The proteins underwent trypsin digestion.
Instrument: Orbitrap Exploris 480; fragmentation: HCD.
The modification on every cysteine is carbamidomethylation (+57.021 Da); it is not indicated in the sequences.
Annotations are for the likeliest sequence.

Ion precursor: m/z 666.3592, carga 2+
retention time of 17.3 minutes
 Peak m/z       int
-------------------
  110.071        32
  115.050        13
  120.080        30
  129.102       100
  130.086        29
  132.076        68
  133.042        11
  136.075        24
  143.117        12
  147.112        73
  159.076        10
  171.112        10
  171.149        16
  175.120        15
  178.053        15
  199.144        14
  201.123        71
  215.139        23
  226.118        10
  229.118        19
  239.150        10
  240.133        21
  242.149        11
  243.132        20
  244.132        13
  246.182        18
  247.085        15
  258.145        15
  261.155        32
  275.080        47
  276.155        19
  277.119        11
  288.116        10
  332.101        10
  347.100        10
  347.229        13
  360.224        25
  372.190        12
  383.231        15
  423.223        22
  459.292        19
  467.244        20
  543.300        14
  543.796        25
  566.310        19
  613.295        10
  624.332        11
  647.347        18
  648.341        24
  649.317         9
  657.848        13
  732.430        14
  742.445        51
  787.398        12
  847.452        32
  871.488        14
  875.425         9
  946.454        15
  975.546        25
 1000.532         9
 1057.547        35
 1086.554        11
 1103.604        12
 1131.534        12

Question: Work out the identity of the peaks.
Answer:
147.112	y1
246.182	y2
347.229	y3
732.430	y7
847.452	y8
975.546	y9
1103.604	y10
229.118	b2
1086.554	b10
129.102	y1-H2O
130.086	y1-NH3
543.300	y10-H2O++
543.796	y10-NH3++
201.123	a2
657.848	prec-NH3++
372.190	int. QKD

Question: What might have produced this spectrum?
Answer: DIQKDGNTLTVK
Est. probability: 0.99

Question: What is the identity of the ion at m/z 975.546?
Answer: At m/z 975.546: y9, corresponding to the last 9 residues (KDGNTLTVK), charge 1+.

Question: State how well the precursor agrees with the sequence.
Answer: Theoretical m/z = 666.3619, thus error = -4.0 ppm.